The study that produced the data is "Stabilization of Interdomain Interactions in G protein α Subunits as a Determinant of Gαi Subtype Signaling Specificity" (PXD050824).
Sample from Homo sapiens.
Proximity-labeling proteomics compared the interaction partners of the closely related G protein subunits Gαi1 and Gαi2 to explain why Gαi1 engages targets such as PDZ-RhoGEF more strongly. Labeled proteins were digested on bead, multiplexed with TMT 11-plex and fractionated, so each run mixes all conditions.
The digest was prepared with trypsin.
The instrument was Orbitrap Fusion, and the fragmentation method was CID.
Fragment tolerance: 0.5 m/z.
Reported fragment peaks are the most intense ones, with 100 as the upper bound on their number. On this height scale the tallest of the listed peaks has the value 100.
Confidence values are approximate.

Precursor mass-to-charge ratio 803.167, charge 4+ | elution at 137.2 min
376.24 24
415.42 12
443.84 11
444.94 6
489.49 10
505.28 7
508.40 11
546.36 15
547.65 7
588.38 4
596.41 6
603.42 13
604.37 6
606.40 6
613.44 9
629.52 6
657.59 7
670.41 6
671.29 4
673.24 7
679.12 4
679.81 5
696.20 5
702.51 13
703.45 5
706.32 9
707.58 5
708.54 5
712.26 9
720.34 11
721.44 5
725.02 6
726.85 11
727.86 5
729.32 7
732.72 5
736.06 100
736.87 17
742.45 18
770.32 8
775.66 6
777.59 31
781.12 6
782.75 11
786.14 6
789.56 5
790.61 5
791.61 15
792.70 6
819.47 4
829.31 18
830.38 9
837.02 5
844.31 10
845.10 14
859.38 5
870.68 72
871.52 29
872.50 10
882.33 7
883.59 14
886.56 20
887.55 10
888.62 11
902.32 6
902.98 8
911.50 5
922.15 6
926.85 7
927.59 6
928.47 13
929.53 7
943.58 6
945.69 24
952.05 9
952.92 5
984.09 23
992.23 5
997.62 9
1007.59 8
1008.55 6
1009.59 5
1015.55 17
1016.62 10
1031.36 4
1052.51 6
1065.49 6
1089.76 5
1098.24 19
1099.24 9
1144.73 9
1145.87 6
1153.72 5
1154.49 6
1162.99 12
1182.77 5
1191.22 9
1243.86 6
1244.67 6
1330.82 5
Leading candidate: (+229.16)-GDINIEGPSMNIEGPDLNVEGPEGGLK(+229.16) - near certain, 99%
Modified residues: a TMT 6/10/11-plex tag on the N-terminus and a TMT 6/10/11-plex tag on K27 | Elemental formula: C132[13C]8H227N33[15N]2O48S | Calculated mass: 3208.6328 Da | Matched intensity: 46% | Bonds covered: 12 of 26 | From protein: Neuroblast differentiation-associated protein AHNAK (AHNAK, Q09666) | Observed mass: 3208.639 Da
Fragment matches: y1 = 376.24, y2 = 489.49, y3 = 546.36, y4 = 603.42, y6^2 = 415.42, y7 = 886.56, y7^2 = 443.84, y8 = 1015.55, y8^2 = 508.40, y13^2 = 777.59, y15^2 = 870.68, y17^2 = 984.09, b5 = 742.45, b7 = 928.47, b12^2 = 736.06, b19^2 = 1098.24, b21^2 = 1191.22, b7-17 = 911.50, b8-18 = 1007.59, b13-18^2 = 791.61, y8-18 or a8 = 997.62, y4 M+1 = 604.37, y7 M+1 = 887.55, b7 M+1 = 929.53, y8 M+1 = 1016.62